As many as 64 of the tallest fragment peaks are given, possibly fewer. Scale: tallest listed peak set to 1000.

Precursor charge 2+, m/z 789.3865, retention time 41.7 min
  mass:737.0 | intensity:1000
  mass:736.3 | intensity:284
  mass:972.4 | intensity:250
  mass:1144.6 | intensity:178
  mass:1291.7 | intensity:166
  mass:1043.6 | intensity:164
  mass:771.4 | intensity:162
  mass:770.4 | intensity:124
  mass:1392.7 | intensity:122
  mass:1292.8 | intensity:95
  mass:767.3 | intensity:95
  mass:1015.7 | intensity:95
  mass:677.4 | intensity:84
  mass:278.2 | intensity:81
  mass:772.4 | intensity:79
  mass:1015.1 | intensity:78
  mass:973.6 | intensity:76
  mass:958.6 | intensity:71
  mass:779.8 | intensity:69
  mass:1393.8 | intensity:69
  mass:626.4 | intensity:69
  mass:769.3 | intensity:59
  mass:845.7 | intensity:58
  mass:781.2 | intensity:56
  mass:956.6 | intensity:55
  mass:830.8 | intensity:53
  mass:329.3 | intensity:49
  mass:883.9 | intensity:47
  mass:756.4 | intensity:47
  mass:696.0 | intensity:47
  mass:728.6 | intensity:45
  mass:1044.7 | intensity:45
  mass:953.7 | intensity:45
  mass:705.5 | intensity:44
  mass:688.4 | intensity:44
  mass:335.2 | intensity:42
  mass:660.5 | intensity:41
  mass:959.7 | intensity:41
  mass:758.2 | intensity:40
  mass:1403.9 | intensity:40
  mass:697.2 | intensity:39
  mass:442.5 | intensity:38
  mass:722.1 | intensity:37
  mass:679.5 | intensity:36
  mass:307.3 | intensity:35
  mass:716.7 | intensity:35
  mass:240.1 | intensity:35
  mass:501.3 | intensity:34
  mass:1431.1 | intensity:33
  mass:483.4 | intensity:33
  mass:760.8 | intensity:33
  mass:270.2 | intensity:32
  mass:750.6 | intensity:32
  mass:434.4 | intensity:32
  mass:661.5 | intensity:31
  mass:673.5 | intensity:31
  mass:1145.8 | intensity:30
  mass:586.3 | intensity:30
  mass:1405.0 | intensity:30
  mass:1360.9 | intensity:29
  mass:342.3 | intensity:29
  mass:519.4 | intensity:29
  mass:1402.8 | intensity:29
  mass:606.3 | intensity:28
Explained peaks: 434.4 b3, 606.3 b5, 626.4 y5, 972.4 y7, 973.6 y7 isotope, 1043.6 y8, 1044.7 y8 isotope, 1144.6 y9, 1145.8 y9 isotope, 1291.7 y10, 1292.8 y10 isotope, 1392.7 y11, 1393.8 y11 isotope
Matches:
* (+57.02)-KTFTAWC(+57.02)NSHLR (45%)
* K(+57.02)TFTAWC(+57.02)NSHLR (45%)

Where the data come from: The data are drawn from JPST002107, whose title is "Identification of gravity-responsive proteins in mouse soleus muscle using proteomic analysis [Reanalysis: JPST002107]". The sample was taken from Mus musculus. The proteins had been digested by trypsin. Acquisition details: instrument LTQ Orbitrap Elite, fragmentation CID. The fragment scans are low resolution (about ±0.5 m/z).